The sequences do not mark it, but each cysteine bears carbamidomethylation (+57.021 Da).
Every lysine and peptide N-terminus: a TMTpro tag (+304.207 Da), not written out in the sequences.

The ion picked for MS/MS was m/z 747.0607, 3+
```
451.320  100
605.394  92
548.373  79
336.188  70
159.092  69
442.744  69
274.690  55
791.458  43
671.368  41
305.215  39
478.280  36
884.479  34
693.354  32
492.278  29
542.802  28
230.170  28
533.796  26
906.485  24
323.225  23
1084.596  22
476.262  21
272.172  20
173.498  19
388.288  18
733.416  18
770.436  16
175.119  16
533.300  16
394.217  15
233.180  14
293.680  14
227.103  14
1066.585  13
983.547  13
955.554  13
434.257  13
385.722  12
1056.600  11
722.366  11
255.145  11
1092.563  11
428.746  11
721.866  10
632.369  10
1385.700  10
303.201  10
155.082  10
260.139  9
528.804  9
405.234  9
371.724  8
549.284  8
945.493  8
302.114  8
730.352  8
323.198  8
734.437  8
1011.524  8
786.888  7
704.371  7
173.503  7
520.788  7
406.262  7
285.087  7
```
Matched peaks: y1 +K 451.32 | y2 +P 548.37 | y2²⁺ 274.69 | y3 +G 605.39 | y3²⁺ 303.20 | y4 +E 734.44 | y5 +G 791.46 | y6 +D 906.49 | y7 +W 1092.56 | W immonium 159.09 | intact tag 305.22
Rank 1: QM[+15.9949]PGVNVTWDGEGPK [very strong]
Modified residues: oxidation on M2; Chemical formula: C86[13C]14H157N21[15N]4O30S; Monoisotopic mass: 2238.1600 Da

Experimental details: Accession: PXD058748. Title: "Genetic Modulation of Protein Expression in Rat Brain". The biological source of the sample is Rattus norvegicus. Experimental condition: material: whole brain. Protein cleavage by trypsin. Instrument and fragmentation method: Orbitrap Fusion, HCD.